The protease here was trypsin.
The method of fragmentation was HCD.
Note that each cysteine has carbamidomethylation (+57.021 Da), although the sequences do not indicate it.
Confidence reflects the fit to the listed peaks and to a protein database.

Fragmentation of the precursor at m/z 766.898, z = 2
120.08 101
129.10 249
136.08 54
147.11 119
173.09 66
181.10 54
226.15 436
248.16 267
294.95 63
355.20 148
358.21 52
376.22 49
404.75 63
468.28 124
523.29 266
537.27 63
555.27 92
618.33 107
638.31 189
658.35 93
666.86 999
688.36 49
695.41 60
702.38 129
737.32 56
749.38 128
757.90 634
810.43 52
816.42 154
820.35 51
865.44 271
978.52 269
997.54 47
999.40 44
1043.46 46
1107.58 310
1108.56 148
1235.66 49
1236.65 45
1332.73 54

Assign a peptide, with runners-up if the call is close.
EAPKEINIDFQTK (prob. 99%)

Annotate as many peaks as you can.
120.08	F immonium
129.10	y1-H2O
147.11	y1
173.09	a2
226.15	internal-PK
248.16	y2
355.20	internal-PKE
358.21	y3-H2O
376.22	y3
468.28	internal-PKEI
523.29	y4
537.27	b5-H2O
555.27	b5
618.33	y10++
638.31	y5
658.35	y11-NH3++
666.86	y11++
695.41	internal-PKEINI
702.38	y12++
757.90	precursor-H2O++
865.44	y7
978.52	y8
1107.58	y9
1235.66	y10